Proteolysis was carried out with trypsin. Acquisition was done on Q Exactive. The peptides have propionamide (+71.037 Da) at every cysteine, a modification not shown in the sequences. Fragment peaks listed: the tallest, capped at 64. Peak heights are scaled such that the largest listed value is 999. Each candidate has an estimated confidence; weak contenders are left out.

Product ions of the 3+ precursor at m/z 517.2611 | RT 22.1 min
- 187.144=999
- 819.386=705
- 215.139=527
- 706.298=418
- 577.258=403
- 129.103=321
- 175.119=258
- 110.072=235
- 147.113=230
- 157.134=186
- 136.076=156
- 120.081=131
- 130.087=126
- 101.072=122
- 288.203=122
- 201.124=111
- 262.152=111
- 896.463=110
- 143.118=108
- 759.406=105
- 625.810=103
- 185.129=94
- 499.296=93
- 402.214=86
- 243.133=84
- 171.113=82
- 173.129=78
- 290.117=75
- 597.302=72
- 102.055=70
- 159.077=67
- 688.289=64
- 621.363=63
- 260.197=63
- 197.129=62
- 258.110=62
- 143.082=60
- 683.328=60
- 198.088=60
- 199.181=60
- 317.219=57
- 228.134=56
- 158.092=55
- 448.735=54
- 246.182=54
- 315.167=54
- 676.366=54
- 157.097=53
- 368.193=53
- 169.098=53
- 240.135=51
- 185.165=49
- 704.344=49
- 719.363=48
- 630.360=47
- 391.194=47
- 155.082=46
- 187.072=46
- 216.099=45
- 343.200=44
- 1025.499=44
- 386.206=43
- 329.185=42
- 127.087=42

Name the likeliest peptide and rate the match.
- LADGPAEHENVELR | 0.99

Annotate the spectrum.
175.12 (y1); 110.07 (imm(H)); 157.13 (a2); 288.20 (y2); 896.46 (y7); 759.41 (y6); 625.81 (y11^2); 185.13 (b2); 499.30 (y4-17); 597.30 (y10^2); 102.06 (imm(E)); 683.33 (y12^2); 158.09 (y1-17); 448.74 (y7^2); 630.36 (y5); 1025.50 (y8)

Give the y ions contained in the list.
y1, y2, y5, y6, y7, y8, y10, y11 and y12.

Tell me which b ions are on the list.
b2.